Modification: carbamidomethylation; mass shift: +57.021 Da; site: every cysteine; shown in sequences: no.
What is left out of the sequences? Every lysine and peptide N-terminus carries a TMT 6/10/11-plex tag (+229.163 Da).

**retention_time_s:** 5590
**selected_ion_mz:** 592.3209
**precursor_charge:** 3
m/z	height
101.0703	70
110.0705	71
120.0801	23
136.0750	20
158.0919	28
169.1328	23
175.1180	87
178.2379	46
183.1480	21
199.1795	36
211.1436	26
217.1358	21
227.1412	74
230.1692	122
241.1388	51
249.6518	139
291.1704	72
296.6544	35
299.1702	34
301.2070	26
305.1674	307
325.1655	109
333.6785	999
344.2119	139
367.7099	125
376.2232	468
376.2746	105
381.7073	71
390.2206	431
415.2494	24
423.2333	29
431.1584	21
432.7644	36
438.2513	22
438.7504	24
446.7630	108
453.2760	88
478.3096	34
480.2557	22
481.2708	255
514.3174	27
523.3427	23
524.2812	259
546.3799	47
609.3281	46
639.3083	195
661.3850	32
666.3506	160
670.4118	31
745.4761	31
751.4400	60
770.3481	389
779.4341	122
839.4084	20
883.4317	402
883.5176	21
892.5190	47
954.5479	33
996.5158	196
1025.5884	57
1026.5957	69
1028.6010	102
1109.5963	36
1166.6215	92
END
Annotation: Imm-Q = 101.07, Imm-H = 110.07, Imm-F = 120.08, y1-NH3 = 158.09, y1 = 175.12, intact tag = 230.17, b2^2 = 241.14, b3-NH3^2 = 296.65, int QGL = 299.17, b3^2 = 305.17, b4-NH3^2 = 325.17, b4^2 = 333.68, b1 = 344.21, b5-NH3^2 = 381.71, b5^2 = 390.22, y3 = 423.23, b6-NH3^2 = 438.25, b6-NH3^2 M+1 = 438.75, b6^2 = 446.76, a2 = 453.28, b2 = 481.27, y4 = 524.28, b3 = 609.33, y5 = 639.31, b4 = 666.35, a5 = 751.44, y6 = 770.35, b5 = 779.43, y7 = 883.43, b6 = 892.52, y8 = 996.52, y9 = 1109.60, y10 = 1166.62
First choice: NHQGLLLMDTTFR, probability 99%
PTMs: only the fixed ones
Calculated monoisotopic mass: 1773.9399 Da
Error: +0.6 ppm
Protein match: pyruvate carboxylase (PC, A0ABI8ASF2)
Residues: 624-636
Taxon: Felis catus

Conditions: Source organism: Felis catus. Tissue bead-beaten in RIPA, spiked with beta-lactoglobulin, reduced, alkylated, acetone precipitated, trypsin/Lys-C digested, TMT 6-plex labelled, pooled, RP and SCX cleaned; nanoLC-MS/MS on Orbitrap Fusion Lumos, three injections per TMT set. Sample details: material: kidney cortex. Proteins were digested with trypsin. For these measurements the instrument was Orbitrap Fusion Lumos.